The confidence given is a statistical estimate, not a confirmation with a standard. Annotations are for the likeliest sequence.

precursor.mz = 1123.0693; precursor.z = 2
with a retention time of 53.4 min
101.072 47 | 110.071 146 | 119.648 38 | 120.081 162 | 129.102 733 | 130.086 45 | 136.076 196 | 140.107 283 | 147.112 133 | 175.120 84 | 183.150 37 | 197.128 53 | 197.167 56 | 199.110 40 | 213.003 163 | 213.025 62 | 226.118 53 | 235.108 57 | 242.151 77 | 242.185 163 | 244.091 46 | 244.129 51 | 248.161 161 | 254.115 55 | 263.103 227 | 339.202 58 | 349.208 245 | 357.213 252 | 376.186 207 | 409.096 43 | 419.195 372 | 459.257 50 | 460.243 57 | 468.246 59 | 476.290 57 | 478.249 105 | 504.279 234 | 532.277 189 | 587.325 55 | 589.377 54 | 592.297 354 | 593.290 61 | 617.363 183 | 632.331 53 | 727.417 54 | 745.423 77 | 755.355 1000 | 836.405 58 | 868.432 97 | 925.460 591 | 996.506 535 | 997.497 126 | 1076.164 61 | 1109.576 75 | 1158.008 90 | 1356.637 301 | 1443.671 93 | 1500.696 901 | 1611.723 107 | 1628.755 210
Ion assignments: y1 +K at 147.112, y2 +T at 248.161, y3 +T at 349.208, y4 +E at 478.249, y5 +N at 592.297, y6 +Y at 755.355, y7 +I at 868.432, y8 +G at 925.460, y9 +A at 996.506, y10 +I at 1109.576, y12 +SC(+57.02) at 1356.637, y13 +S at 1443.671, y14 +G at 1500.696, y15 +Q at 1628.755, b2 +IK at 242.185, b3 +D at 357.213, b4 +F at 504.279, b5 +L at 617.363, b6 +Q at 745.423, y1-H2O at 129.102, y1-NH3 at 130.086, y4-H2O at 460.243, y15-NH3 at 1611.723, b3-H2O at 339.202, b6-H2O at 727.417, internal DF-CO at 235.108, internal LQ at 242.151, internal NE at 244.091, internal KD at 244.129, internal DF at 263.103, internal DFL at 376.186, imm. Q at 101.072, imm. F at 120.081, imm. Y at 136.076
Best candidate: IKDFLQGSSC(+57.02)IAGIYNETTK, confident, 99%
Monoisotopic mass: 2244.1096 Da | Mass error: +6.4 ppm | Share of listed intensity explained: 77% | Cleavages seen: 17 of 19 | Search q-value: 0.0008 | Neutral mass: 2244.124 Da

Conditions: The digest was prepared with trypsin. The mass spectrometer was Q Exactive HF.